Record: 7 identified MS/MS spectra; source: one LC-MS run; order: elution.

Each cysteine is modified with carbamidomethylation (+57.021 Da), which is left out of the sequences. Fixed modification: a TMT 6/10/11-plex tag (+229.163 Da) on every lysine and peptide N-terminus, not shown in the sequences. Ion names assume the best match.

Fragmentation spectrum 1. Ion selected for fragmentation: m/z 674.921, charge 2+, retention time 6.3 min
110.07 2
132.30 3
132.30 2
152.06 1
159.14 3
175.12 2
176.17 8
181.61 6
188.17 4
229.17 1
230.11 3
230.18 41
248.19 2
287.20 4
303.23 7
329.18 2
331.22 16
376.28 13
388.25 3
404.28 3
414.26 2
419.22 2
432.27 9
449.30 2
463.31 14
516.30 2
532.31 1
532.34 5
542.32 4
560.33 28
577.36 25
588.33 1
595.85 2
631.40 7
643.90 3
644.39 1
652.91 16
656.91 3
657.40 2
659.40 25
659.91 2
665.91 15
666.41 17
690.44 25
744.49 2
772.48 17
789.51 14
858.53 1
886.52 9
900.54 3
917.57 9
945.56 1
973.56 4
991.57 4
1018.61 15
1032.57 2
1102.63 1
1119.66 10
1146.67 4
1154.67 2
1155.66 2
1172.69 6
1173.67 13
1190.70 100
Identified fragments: [(376.28, "y1"), (463.31, "y2"), (577.36, "y3"), (690.44, "y4"), (789.51, "y5"), (917.57, "y6"), (1018.61, "y7"), (331.22, "b1"), (432.27, "b2"), (560.33, "b3"), (659.40, "b4"), (772.48, "b5"), (886.52, "b6"), (973.56, "b7"), (900.54, "y6-NH3"), (414.26, "b2-H2O"), (542.32, "b3-H2O"), (303.23, "a1"), (404.28, "a2"), (532.34, "a3"), (631.40, "a4"), (744.49, "a5"), (858.53, "a6"), (945.56, "a7"), (665.91, "precursor-H2O^2"), (666.41, "precursor-NH3^2"), (230.11, "int TQ")]
Proposed sequence: TTQVINSK
Assignment confidence: confident, 99%

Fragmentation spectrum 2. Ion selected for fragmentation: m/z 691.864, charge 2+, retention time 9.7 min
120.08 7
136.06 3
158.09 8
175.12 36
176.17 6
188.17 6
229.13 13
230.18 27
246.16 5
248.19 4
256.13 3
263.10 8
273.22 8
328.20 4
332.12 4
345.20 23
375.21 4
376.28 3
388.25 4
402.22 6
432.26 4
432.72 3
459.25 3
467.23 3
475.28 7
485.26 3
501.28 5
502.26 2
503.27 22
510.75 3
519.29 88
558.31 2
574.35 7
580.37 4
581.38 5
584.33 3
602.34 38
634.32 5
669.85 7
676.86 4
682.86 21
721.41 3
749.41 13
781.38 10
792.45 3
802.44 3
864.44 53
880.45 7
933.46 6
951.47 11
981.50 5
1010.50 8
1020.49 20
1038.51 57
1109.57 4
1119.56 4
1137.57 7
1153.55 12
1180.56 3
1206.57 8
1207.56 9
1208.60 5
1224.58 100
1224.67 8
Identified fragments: [(175.12, "y1"), (246.16, "y2"), (432.26, "y4"), (519.29, "y5"), (634.32, "y6"), (781.38, "y7"), (880.45, "y8"), (981.50, "y9"), (345.20, "b1"), (402.22, "b2"), (503.27, "b3"), (602.34, "b4"), (749.41, "b5"), (864.44, "b6"), (951.47, "b7"), (1038.51, "b8"), (1137.57, "b9"), (1208.60, "b10"), (158.09, "y1-NH3"), (229.13, "y2-NH3"), (328.20, "y3-NH3"), (501.28, "y5-H2O"), (502.26, "y5-NH3"), (485.26, "b3-H2O"), (584.33, "b4-H2O"), (933.46, "b7-H2O"), (1020.49, "b8-H2O"), (1119.56, "b9-H2O"), (475.28, "a3"), (721.41, "a5"), (1010.50, "a8"), (1109.57, "a9"), (682.86, "precursor-H2O^2"), (263.10, "int FD"), (120.08, "F immonium")]
Proposed sequence: DGTVFDSSVAR
Assignment confidence: confident, 99%

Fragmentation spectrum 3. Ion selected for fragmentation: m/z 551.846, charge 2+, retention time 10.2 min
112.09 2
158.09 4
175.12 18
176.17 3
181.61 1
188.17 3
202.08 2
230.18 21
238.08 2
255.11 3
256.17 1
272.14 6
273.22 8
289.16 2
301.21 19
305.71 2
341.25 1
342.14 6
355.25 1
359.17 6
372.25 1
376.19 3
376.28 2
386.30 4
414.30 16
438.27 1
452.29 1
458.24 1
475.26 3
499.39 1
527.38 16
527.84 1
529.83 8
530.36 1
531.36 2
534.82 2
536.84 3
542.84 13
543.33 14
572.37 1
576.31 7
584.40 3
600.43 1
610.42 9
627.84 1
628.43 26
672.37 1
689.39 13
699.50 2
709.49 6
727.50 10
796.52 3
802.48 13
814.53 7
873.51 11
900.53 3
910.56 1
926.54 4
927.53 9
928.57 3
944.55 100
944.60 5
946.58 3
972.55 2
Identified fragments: [(175.12, "y1"), (289.16, "y2"), (376.19, "y3"), (475.26, "y4"), (576.31, "y5"), (689.39, "y6"), (802.48, "y7"), (628.43, "b4"), (727.50, "b5"), (814.53, "b6"), (928.57, "b7"), (158.09, "y1-NH3"), (272.14, "y2-NH3"), (359.17, "y3-NH3"), (458.24, "y4-NH3"), (672.37, "y6-NH3"), (610.42, "b4-H2O"), (709.49, "b5-H2O"), (796.52, "b6-H2O"), (910.56, "b7-H2O"), (542.84, "precursor-H2O^2"), (543.33, "precursor-NH3^2"), (202.08, "int SN"), (112.09, "R-NH3 immonium")]
Proposed sequence: AILTVSNR
Assignment confidence: confident, 99%

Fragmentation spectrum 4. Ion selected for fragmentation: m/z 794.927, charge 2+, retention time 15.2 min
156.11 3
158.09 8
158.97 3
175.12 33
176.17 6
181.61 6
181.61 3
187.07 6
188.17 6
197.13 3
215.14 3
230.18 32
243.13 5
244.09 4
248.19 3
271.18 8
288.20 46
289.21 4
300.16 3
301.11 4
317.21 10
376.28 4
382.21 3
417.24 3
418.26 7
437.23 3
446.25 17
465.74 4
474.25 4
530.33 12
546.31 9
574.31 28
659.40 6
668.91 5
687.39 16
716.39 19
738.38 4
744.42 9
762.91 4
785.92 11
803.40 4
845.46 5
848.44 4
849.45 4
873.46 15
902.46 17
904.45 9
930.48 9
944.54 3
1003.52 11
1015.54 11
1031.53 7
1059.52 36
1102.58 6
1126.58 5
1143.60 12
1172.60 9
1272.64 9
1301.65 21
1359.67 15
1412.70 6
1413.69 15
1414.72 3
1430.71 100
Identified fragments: [(175.12, "y1"), (288.20, "y2"), (417.24, "y3"), (530.33, "y4"), (716.39, "y6"), (902.46, "y8"), (1015.54, "y9"), (1143.60, "y10"), (1272.64, "y11"), (317.21, "b1"), (446.25, "b2"), (574.31, "b3"), (687.39, "b4"), (744.42, "b5"), (873.46, "b6"), (930.48, "b7"), (1059.52, "b8"), (1172.60, "b9"), (1301.65, "b10"), (1414.72, "b11"), (158.09, "y1-NH3"), (271.18, "y2-NH3"), (1126.58, "y10-NH3"), (418.26, "a2"), (546.31, "a3"), (845.46, "a6"), (1031.53, "a8"), (785.92, "precursor-H2O^2"), (187.07, "int GE"), (215.14, "int EI-CO"), (243.13, "int EI"), (244.09, "int GEG"), (300.16, "int LGE")]
Proposed sequence: SEQLGEGEIELR
Assignment confidence: confident, 99%

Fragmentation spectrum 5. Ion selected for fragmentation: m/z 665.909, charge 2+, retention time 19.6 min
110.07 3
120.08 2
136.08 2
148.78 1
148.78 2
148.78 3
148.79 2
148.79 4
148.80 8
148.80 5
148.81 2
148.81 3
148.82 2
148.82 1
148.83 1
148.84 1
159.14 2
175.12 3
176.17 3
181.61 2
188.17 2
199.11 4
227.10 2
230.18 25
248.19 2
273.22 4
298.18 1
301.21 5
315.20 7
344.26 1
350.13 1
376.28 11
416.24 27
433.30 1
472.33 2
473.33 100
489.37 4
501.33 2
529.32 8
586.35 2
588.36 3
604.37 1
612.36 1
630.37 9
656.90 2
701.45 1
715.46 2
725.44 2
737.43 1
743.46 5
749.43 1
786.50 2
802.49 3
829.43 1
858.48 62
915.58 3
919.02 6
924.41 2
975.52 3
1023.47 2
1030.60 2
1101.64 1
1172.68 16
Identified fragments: [(376.28, "y1"), (473.33, "y2"), (588.36, "y3"), (701.45, "y4"), (802.49, "y5"), (915.58, "y6"), (1030.60, "y7"), (301.21, "b1"), (416.24, "b2"), (529.32, "b3"), (630.37, "b4"), (743.46, "b5"), (858.48, "b6"), (612.36, "b4-H2O"), (725.44, "b5-H2O"), (273.22, "a1"), (501.33, "a3"), (715.46, "a5"), (656.90, "precursor-H2O^2")]
Proposed sequence: ADITLDPK
Assignment confidence: confident, 99%

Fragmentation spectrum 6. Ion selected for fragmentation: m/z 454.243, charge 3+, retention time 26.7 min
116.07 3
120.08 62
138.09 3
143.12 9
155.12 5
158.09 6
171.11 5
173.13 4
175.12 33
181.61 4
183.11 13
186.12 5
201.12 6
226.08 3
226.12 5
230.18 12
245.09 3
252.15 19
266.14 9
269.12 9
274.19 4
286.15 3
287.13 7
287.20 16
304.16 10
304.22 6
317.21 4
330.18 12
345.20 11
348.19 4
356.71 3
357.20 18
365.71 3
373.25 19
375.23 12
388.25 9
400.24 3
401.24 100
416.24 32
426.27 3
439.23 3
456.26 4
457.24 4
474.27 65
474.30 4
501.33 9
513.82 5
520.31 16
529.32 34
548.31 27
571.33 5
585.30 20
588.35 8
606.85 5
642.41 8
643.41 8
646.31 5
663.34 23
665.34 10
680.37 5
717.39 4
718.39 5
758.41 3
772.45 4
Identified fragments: [(175.12, "y1"), (304.16, "y2"), (474.27, "y4"), (585.30, "y5"), (663.34, "b4"), (158.09, "y1-NH3"), (286.15, "y2-H2O"), (287.13, "y2-NH3"), (456.26, "y4-H2O"), (457.24, "y4-NH3"), (680.37, "y6-H2O"), (646.31, "b4-NH3"), (758.41, "b5-H2O"), (143.12, "int GL-CO"), (171.11, "int GL"), (120.08, "F immonium")]
Proposed sequence: GNFDLE[Dehydrated]GLER
Assignment confidence: fairly confident, 90%

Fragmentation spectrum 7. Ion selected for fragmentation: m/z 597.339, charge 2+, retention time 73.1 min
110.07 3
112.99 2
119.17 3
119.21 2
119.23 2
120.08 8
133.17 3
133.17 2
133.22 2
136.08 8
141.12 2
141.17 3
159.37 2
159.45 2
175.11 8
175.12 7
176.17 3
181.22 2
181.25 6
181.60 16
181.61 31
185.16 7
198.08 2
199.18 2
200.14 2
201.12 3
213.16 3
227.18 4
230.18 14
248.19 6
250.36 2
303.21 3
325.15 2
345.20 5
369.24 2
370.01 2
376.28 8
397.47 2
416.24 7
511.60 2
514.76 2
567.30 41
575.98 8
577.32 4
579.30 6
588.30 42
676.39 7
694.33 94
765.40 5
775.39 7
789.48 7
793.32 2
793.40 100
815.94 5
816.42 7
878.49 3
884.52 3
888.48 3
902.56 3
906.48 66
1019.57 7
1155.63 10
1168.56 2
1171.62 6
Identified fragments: [(175.11, "y2"), (345.20, "b1"), (416.24, "b2"), (579.30, "b3"), (694.33, "b4"), (793.40, "b5"), (906.48, "b6"), (1019.57, "b7"), (775.39, "b5-H2O"), (888.48, "b6-H2O"), (765.40, "a5"), (878.49, "a6"), (185.16, "int VL-CO"), (199.18, "int LI-CO"), (213.16, "int VL"), (227.18, "int LI"), (136.08, "Y immonium")]
Proposed sequence: DAYDVLIVG
Assignment confidence: confident, 99%

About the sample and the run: Sample: Escherichia coli. DH5-alpha E. coli grown in LB, lysed, trypsin-digested, TMT-labelled and multiplexed with varying carrier proteome and BSA; analysed on Orbitrap Fusion by data-dependent MS2 or SPS-MS3 with real-time search. Sample details: strain: DH5-alpha; material: cell lysate digest; medium: LB broth. Digestion of the proteins employed trypsin. Fragmentation was carried out by HCD, with Orbitrap Fusion as the instrument.